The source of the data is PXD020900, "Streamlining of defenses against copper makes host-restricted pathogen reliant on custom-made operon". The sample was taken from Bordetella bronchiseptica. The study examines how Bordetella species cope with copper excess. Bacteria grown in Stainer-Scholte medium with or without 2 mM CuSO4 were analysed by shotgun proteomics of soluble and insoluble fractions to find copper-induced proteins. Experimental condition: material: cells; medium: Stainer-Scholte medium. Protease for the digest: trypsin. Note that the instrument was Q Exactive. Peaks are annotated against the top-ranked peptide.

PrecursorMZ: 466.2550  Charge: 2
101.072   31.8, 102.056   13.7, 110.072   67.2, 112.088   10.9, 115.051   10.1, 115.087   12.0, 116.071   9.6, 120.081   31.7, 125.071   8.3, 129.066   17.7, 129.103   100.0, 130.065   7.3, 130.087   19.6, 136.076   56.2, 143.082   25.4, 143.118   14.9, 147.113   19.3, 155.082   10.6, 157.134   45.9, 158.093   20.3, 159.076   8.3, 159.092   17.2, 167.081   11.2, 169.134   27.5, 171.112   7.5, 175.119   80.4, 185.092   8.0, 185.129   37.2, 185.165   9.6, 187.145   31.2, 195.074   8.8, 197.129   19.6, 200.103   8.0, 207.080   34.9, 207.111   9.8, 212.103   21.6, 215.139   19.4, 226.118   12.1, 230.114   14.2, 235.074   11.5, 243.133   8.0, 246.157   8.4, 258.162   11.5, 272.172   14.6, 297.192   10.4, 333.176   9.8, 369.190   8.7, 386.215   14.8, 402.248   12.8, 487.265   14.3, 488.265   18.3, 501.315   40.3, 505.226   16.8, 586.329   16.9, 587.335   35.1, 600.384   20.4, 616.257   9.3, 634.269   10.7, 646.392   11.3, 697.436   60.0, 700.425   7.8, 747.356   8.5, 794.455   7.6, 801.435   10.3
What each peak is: 175.119 -> y1 +R | 402.248 -> y3 +QV | 501.315 -> y4 +V | 600.384 -> y5 +V | 697.436 -> y6 +P | 235.074 -> b2 +M(ox)S | 158.093 -> y1-NH3 | 207.080 -> a2 | 101.072 -> immonium Q | 112.088 -> immonium R-NH3
Best candidate: M(ox)SPVVQVR, 99%
PTMs: oxidation on M1; Elemental formula: C39H70N12O12S; Calculated mass: 930.4957 Da; Precursor mass error: -0.3 ppm; Share of listed intensity explained: 25%; Bond coverage: 5 of 7; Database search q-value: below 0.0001; Source protein: aconitate hydratase (acnD, A0ABR4RIT8); Position in protein: 180-187; Organism: Bordetella bronchiseptica; Measured neutral mass: 930.495 Da; Residues the ladder does not order: M1-S2, Q6-V7